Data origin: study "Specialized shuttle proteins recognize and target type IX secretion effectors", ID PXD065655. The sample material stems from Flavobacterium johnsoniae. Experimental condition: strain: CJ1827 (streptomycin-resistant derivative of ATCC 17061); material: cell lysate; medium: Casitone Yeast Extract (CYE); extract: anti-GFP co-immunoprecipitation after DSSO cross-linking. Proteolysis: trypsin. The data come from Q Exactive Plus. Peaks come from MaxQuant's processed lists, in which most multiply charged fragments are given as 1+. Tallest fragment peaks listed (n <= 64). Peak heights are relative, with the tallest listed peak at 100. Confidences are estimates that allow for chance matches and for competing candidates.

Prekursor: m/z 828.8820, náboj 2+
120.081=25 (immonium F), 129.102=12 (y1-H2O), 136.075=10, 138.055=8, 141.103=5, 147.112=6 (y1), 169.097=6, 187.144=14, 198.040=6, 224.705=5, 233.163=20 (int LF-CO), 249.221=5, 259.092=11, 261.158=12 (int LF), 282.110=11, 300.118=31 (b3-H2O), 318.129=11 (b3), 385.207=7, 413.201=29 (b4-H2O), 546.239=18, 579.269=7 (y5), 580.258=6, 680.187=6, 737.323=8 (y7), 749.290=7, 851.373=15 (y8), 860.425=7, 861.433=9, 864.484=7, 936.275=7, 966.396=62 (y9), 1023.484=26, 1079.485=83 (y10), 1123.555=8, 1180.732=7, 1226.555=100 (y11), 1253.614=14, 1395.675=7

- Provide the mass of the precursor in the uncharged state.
  M = (m/z − 1.00728) × 2 = 1655.749 Da.

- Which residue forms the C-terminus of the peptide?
  Lysine (K).

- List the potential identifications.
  {"ESTLFLDNSATDSEK": 0.99}

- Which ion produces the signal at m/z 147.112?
  m/z 147.112 is labelled y1, which refers to the last residue (K), charge 1+.

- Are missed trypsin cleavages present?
  None.